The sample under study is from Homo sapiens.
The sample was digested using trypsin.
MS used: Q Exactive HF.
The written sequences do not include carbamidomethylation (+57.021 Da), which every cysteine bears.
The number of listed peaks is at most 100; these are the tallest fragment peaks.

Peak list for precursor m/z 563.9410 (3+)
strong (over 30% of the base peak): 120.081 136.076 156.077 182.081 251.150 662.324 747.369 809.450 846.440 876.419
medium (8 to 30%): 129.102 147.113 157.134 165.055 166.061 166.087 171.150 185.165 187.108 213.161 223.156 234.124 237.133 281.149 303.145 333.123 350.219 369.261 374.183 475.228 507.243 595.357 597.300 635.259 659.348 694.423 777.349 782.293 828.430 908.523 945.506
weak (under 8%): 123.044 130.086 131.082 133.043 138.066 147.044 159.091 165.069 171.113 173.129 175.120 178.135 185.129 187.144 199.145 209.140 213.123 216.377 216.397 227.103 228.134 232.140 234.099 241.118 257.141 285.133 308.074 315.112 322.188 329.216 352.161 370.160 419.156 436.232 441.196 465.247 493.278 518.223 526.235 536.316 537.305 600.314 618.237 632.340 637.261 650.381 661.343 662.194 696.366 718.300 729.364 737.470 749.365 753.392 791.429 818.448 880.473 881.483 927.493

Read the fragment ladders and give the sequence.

For precursor m/z 563.9410 and charge 3+: neutral mass 1688.801 Da.

The y-ion series, read from the C-terminus, with a start of 19.018 (water plus a proton):
y1 156.077: +137.059 = H
y2 303.145: +147.068 = F
y3 374.183: +71.038 = A
y4 475.228: +101.045 = T
y5 635.259: +160.031 = C(+57.02)
y6 782.293: +147.034 = M(+15.99)
From the final y ion to the whole peptide (MH+): 907.52 = a stretch of undetermined residues

Beginning at a proton (1.007), read the b ions from the N-terminus:
b2 213.161: +212.154 = possibly L/I + V
b3 369.261: +156.100 = R
b5 595.357: +226.096 = possibly E + P
b6 694.423: +99.066 = V
b7 809.450: +115.027 = D
b8 908.523: +99.073 = V

Sequence with mass gaps: [212.154]R[226.096]VDVM[+15.9949]CTAFH.

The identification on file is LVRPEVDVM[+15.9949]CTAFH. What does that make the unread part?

The gap of 212.154 is LV, calculated 212.152.
The gap of 226.096 is PE, calculated 226.095.
Its calculated mass is 1688.801 Da, and the precursor gives 1688.801.

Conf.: very strong, 99%
Marked peaks:
m/z 809.450: b7
m/z 156.077: y1
m/z 120.081: immonium F
m/z 635.259: y5
m/z 908.523: b8
m/z 595.357: b5
m/z 303.145: y2
m/z 782.293: y6
m/z 374.183: y3
m/z 475.228: y4
m/z 185.165: a2
m/z 333.123: internal CTA
m/z 694.423: b6
m/z 369.261: b3
m/z 213.161: b2
m/z 718.300: y6-CH4SO
m/z 315.112: internal CTA-H2O
m/z 285.133: y2-H2O
m/z 133.043: immonium C(cam)
m/z 441.196: internal PEVD
m/z 138.066: y1-H2O